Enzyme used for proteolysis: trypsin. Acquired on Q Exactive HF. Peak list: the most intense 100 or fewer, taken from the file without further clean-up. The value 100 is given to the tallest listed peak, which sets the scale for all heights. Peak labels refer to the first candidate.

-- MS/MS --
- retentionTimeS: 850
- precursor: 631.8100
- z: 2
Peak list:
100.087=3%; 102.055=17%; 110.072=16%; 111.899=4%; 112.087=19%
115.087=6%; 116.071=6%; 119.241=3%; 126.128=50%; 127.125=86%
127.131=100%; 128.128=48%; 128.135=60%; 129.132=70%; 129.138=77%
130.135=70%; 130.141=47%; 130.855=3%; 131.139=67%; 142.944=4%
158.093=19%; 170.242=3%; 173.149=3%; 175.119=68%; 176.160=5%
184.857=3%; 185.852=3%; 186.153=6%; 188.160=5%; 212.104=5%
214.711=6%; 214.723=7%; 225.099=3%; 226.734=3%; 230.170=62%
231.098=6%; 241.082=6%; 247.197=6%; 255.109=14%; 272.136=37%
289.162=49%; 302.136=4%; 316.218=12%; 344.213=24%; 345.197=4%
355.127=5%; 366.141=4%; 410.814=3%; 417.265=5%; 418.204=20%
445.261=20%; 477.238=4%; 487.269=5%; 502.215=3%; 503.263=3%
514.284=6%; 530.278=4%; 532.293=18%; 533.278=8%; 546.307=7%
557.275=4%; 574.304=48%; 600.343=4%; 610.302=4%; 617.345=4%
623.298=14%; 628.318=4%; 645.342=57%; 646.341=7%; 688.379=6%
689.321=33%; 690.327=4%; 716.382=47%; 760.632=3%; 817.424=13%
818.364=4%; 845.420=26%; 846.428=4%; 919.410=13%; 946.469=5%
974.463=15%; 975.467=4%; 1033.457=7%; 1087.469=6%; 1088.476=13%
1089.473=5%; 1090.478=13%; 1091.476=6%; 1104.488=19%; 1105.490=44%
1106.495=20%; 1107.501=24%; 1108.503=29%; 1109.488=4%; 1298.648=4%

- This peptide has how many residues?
  Length: 9 residues.

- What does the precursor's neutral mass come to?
  1261.605 Da, obtained as 2 × (m/z − 1.00728).

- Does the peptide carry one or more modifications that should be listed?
  Yes, it is modified: a TMT 6/10/11-plex tag on the N-terminus.

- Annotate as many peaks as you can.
  imm. E: 102.055
imm. R-NH3: 112.087
tag reporter: 126.128
tag reporter: 127.125
tag reporter: 127.131
tag reporter: 128.128
tag reporter: 128.135
tag reporter: 129.132
tag reporter: 129.138
tag reporter: 130.135
tag reporter: 130.141
tag reporter: 131.139
y1-NH3+: 158.093
y1+: 175.119
tag ion: 230.170
int. TE: 231.098
y2-NH3+: 272.136
y2+: 289.162
int. TEA: 302.136
a1+: 316.218
b1+: 344.213
a2+: 417.265
y3+: 418.204
b2+: 445.261
a3+: 546.307
b3-NH3+: 557.275
b3+: 574.304
a4+: 617.345
prec-NH3++: 623.298
b4-NH3+: 628.318
b4+: 645.342
b4+ isotope: 646.341
a5+: 688.379
y6+: 689.321
y6+ isotope: 690.327
b5+: 716.382
a6+: 817.424
y7+: 818.364
b6+: 845.420
b6+ isotope: 846.428
y8+: 919.410
a7+: 946.469
b7+: 974.463
b7+ isotope: 975.467

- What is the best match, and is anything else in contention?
  [TMT6plex]-NTEAAEENR
ID confidence: fairly high, 90%

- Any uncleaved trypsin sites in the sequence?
  Zero missed sites.

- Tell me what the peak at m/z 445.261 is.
  It is b2+ at m/z 445.261: the first 2 residues (NT), charge 1+.